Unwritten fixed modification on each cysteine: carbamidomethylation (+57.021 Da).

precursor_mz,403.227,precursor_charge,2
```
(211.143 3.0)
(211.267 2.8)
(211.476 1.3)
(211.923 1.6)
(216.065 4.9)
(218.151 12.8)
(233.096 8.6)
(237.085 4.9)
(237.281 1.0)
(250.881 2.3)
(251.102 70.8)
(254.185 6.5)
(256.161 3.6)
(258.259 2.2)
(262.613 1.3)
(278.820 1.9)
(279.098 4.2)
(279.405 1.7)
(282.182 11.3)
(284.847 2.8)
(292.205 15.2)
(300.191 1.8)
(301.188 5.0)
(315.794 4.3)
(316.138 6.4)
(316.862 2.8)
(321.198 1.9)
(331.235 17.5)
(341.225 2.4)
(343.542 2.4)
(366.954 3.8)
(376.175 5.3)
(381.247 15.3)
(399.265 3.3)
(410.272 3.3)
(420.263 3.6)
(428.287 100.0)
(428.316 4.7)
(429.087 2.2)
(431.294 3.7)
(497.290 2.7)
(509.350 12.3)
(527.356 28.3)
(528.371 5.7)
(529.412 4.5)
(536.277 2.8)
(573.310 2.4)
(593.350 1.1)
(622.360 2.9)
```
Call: DYVPLAK
Probability correct: 98%
Also possible: nothing close
Modified residues: none
Formula: C38H60N8O11
Calculated monoisotopic mass: 804.4382 Da
Observed mass: 804.439 Da
Stretches of unproven order: D1-Y2, A6-K7
Matched peaks: 211.143 = internal-PL; 218.151 = y2; 251.102 = a2; 279.098 = b2; 282.182 = internal-PLA; 331.235 = y3; 428.287 = y4; 527.356 = y5

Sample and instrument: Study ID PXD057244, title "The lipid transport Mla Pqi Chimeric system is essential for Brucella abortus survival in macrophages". organism=Brucella abortus. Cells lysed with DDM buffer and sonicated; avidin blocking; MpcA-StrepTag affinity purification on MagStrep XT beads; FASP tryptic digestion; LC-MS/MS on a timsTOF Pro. Proteins were proteolysed with trypsin. Instrument used: timsTOF Pro.